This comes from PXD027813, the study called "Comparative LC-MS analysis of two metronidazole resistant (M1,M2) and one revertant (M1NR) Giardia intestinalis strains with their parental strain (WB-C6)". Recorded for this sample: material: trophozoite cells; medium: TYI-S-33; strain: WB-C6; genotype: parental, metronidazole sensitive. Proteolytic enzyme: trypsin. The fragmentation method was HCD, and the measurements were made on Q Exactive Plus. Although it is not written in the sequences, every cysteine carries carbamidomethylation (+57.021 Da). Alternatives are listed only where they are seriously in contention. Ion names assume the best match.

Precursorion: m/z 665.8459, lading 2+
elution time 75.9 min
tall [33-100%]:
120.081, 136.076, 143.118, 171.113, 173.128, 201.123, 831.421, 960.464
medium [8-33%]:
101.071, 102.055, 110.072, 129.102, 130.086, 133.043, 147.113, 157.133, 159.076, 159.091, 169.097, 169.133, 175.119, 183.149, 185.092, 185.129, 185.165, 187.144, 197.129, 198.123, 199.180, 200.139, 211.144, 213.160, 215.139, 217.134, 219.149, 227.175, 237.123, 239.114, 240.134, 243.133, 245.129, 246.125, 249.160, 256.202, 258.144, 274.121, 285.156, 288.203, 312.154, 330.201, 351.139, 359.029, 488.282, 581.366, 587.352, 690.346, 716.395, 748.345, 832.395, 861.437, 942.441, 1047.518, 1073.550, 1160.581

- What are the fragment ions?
  175.12 is y1 | 288.20 is y2 | 488.28 is y4 | 587.35 is y5 | 716.40 is y6 | 831.42 is y7 | 960.46 is y8 | 1073.55 is y9 | 1160.58 is y10 | 171.11 is b2 | 258.14 is b3 | 240.13 is b3-H2O | 143.12 is a2 | 102.06 is imm(E)

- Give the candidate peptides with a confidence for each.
  VASLEN[Deamidated]EVAELR
Confidence in the match: confident

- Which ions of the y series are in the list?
  y1, y2, y4, y5, y6, y7, y8, y9 and y10.

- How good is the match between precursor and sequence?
  That is an error of -0.3 ppm, since the calculated m/z is 665.8461.

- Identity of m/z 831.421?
  m/z: 831.421 | Ion: y7 | Description: the last 7 residues (NEVAELR), charge 1+